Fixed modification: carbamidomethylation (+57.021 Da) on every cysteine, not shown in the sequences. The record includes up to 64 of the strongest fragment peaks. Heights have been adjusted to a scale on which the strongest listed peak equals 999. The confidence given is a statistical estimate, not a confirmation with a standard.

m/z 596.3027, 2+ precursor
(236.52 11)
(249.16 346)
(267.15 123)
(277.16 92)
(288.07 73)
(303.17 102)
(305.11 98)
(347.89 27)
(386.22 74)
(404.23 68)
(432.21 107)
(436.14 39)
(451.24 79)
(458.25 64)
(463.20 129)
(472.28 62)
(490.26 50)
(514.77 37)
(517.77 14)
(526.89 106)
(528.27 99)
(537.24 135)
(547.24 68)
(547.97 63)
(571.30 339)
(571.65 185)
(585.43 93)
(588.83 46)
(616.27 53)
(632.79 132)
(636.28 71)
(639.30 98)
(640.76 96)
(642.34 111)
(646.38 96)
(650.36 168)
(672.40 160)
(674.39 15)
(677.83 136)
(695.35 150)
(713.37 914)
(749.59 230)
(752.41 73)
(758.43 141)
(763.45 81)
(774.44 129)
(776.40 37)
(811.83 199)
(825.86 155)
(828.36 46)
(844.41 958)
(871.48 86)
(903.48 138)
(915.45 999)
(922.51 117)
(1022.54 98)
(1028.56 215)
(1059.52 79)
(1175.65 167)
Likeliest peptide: YLAMAAWLD(-h2o)R [fairly confident, 85%]
Mods: dehydration on D9 | Calculated monoisotopic mass: 1190.5906 Da | Mass error: +0.2 ppm | Backbone bonds with an ion: 6 of 9 | Protein match: Ferritin (SAMN05444388_109126, A0A1M5S586) | Residues: 33-42 | Protein's organism: Flavobacterium johnsoniae | Neutral mass: 1190.591 Da | Residues whose order the peaks leave open: W7-R10
Fragment annotation:
- 915.45: y8
- 844.41: y7
- 713.37: y6
- 249.16: a2
- 571.30: y4
- 695.35: y6-H2O
- 642.34: y5
- 277.16: b2
- 514.77: y9++

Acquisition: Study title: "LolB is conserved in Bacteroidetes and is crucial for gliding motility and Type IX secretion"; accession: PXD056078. The sample was taken from Flavobacterium johnsoniae. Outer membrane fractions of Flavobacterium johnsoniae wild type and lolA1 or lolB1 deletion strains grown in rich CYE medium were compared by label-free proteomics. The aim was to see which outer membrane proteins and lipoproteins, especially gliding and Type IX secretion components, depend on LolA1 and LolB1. Enzyme: trypsin. MS instrument: timsTOF Pro.